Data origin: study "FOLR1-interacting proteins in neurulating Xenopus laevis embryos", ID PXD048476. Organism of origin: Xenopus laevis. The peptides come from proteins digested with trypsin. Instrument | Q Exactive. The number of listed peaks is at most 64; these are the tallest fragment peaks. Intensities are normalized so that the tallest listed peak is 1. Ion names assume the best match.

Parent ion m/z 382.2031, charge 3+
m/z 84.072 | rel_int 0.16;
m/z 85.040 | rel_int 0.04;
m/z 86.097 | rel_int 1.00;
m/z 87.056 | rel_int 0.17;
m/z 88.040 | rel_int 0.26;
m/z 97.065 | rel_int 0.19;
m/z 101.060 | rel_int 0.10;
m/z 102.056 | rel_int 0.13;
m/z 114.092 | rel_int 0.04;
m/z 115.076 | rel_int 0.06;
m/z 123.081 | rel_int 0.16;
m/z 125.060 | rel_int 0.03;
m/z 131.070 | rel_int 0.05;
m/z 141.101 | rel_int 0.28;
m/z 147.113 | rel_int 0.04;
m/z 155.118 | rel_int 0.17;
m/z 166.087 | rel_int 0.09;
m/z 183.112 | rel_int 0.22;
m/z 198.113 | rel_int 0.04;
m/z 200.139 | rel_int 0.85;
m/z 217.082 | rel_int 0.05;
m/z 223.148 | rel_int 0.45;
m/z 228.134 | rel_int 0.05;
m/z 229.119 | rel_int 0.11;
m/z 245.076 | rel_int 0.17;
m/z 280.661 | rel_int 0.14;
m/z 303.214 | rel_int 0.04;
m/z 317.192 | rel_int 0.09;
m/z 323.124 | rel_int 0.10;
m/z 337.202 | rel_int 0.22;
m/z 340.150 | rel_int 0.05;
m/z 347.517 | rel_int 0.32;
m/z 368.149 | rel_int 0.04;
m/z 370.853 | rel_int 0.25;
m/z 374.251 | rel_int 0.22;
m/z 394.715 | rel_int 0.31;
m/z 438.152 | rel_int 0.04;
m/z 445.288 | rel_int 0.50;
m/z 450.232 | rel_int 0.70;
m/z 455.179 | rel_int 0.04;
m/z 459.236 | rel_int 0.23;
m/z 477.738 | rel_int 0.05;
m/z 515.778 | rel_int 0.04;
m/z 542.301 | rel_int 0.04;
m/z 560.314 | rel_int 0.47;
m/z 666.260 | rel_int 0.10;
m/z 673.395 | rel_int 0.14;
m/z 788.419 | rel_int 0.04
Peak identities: y1 at 147.113, y2 at 303.214, y3 at 374.251, y4 at 445.288, y4++ at 223.148, y5 at 560.314, y5++ at 280.661, y6 at 673.395, y6++ at 337.202, y7 at 788.419, y7++ at 394.715, y8++ at 459.236, y9++ at 515.778, b2 at 228.134, y5-H2O at 542.301, y8-H2O++ at 450.232, b3-NH3 at 340.150, b4-NH3 at 455.179, a1 at 87.056, a2 at 200.139, internal ED-CO at 217.082, internal DL at 229.119, internal ED at 245.076, imm(L/I) at 86.097, imm(D) at 88.040, imm(E) at 102.056
Candidates:
* NIEDLDAARK (99%)
Mods: none | Calculated mass: 1143.5884 Da | Explained intensity: 71% | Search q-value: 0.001 | Protein match: Vitellogenin-A1 (LOC108714181, A0A1L8GLM1) | Position in protein: 921-930 | Species: Xenopus laevis | Neutral mass: 1143.587 Da | Residues whose order the peaks leave open: none